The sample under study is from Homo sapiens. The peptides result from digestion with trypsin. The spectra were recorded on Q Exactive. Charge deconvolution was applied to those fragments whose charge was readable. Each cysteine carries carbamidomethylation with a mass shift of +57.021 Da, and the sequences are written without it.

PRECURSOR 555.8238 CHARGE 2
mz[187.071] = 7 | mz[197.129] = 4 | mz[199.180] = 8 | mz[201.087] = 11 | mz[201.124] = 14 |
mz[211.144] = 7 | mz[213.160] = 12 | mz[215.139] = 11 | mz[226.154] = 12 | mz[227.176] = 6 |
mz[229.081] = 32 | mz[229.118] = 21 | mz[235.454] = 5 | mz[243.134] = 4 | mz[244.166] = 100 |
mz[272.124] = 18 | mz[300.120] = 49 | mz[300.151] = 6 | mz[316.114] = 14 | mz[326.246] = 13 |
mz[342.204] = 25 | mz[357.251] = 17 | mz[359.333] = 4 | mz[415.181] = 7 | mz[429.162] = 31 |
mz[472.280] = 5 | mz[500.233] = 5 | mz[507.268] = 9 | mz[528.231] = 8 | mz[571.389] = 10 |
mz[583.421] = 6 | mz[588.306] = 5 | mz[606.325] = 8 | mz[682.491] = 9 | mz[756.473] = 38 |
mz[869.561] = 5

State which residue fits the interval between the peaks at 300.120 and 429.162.
gap=129.042; residue=glutamate (E); residue mass=129.043

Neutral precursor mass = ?
Applying (m/z − 1.00728) × 2 yields 1109.633 Da.

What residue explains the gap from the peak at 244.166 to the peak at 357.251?
Spacing 113.085 -> leucine or isoleucine (L/I), residue mass 113.084.

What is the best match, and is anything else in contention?
#1 (+42.01)-ADAEVIILPK: 99%

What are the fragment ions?
244.166 = y_2, 300.120 = b_3, 229.081 = b_2, 429.162 = b_4, 342.204 = int(EVI), 229.118 = int(EV), 272.124 = a_3, 357.251 = y_3, 201.124 = int(EV-CO), 316.114 = int(DAE), 326.246 = int(VII), 226.154 = y_2-H2O, 213.160 = int(VI), 201.087 = a_2, 682.491 = y_6, 199.180 = int(II-CO), 528.231 = b_5, 187.071 = int(DA), 211.144 = int(LP), 415.181 = int(DAEV), 227.176 = int(II), 583.421 = y_5, 500.233 = a_5

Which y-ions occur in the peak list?
y2, y3, y5 and y6.

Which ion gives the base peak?
m/z 244.166 = y_2; the last 2 residues (PK), charge 1+.

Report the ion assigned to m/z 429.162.
m/z 429.162 is assigned as b_4, that is, the first 4 residues (ADAE), charge 1+.